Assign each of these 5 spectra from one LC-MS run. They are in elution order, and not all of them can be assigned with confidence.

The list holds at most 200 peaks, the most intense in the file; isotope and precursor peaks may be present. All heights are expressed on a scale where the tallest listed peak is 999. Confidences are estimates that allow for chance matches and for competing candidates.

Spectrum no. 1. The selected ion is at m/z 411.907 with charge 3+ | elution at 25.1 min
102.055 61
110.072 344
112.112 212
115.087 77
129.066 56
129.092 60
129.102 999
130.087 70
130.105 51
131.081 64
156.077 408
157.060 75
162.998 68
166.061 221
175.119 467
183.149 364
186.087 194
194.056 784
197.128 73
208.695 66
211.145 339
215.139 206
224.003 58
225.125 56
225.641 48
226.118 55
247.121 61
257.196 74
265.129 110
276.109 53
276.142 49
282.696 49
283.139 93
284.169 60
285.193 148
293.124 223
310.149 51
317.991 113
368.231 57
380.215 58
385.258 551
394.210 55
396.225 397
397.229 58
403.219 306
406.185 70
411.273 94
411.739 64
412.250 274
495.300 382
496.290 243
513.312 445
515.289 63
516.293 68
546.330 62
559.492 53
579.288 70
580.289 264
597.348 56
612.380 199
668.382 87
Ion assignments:
mz,ion
156.08,y1
284.17,y2
597.35,y5
668.38,y6
211.15,b2
396.23,b4
112.11,a1
183.15,a2
368.23,a4
110.07,immonium H
397.23,b4 isotope
Matches:
* [Delta:H(2)C(2)]-IAGQVAAANKKH (fairly high)

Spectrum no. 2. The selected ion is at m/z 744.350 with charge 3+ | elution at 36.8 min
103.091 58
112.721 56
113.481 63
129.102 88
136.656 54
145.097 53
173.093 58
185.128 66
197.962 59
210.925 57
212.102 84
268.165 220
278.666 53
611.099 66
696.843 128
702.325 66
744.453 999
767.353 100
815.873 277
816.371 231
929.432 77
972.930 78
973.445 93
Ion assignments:
mz,ion
929.43,y8
767.35,y13++
815.87,y14++
972.93,y17++
173.09,b2
129.10,y1-H2O
268.17,b3-H2O
145.10,a2
185.13,LA internal
212.10,NP internal
816.37,y14++ isotope
Matches:
* ATLAENPNLFDDHEEGRSSK picked at isotope +1 (fairly high)

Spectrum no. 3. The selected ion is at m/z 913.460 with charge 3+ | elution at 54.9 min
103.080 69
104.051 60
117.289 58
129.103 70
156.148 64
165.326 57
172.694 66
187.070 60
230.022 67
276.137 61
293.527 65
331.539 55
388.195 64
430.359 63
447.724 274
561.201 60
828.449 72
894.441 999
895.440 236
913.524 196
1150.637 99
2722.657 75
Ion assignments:
mz,ion
894.44,y8
447.72,y8++
187.07,b2
828.45,b8
895.44,y8 isotope
Matches:
* DAETGKILWQGTEDLSVPGVEHEAR picked at isotope +1 (low)

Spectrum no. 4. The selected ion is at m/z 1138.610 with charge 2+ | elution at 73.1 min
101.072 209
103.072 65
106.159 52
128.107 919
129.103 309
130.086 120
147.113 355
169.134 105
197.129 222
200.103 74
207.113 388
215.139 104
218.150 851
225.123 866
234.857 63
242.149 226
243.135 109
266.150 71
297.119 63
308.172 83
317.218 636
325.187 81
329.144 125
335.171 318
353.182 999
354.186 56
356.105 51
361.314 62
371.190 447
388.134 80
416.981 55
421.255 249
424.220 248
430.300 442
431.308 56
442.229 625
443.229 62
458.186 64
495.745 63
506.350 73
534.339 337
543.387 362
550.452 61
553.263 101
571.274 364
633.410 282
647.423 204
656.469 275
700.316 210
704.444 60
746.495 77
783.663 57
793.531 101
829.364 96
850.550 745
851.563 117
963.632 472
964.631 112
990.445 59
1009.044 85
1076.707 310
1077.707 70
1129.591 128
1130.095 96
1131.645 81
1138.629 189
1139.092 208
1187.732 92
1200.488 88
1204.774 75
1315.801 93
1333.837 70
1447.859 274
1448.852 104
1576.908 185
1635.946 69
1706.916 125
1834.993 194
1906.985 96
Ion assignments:
mz,ion
147.11,y1
218.15,y2
317.22,y3
430.30,y4
543.39,y5
656.47,y6
793.53,y7
850.55,y8
963.63,y9
1076.71,y10
1204.77,y11
1447.86,y13
1576.91,y14
1834.99,y16
243.14,b2
371.19,b3
442.23,b4
571.27,b5
700.32,b6
829.36,b7
1200.49,b10
129.10,y1-H2O
130.09,y1-NH3
1315.80,y12-NH3
1009.04,y18-NH3++
225.12,b2-H2O
353.18,b3-H2O
424.22,b4-H2O
553.26,b5-H2O
128.11,a1
215.14,a2
1129.59,precursor-H2O++
200.10,QA internal
242.15,QL internal
308.17,LGH internal
329.14,QAE internal
388.13,EEE internal
421.26,LLGH internal
458.19,QAEE internal
101.07,immonium Q
354.19,b3-H2O isotope
443.23,b4 isotope
964.63,y9 isotope
1077.71,y10 isotope
1130.10,precursor-H2O++ isotope
1448.85,y13 isotope
Matches:
* [Acetyl]-ISQAEEEDQQLLGHLLLVAK (fairly high)

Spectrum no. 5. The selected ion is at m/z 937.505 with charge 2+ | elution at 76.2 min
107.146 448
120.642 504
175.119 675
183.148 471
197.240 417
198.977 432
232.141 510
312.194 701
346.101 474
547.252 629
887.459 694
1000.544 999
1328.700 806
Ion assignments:
mz,ion
175.12,y1
232.14,y2
547.25,y5
887.46,y8
1000.54,y9
312.19,PLT internal
Matches:
* FSPLTTNLINLLAEN[Deamidated]GR (fairly high)

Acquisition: Material from Homo sapiens was analysed. The study asks whether proteolytic degradation of podocyte cytoskeletal proteins in kidneys donated after brain death relates to post-transplant graft dysfunction. Pooled donor kidney biopsies from suboptimal and good outcome groups were separated by SDS-PAGE, and gel lanes were cut into slices for protein topography and migration analysis (PROTOMAP). Each pool was run in two aliquot lanes. Sample conditions: run type: fraction series; material: kidney cortex biopsy, pooled; fraction: gel slice 22. Cleavage enzyme: trypsin. Which instrument? Q Exactive HF.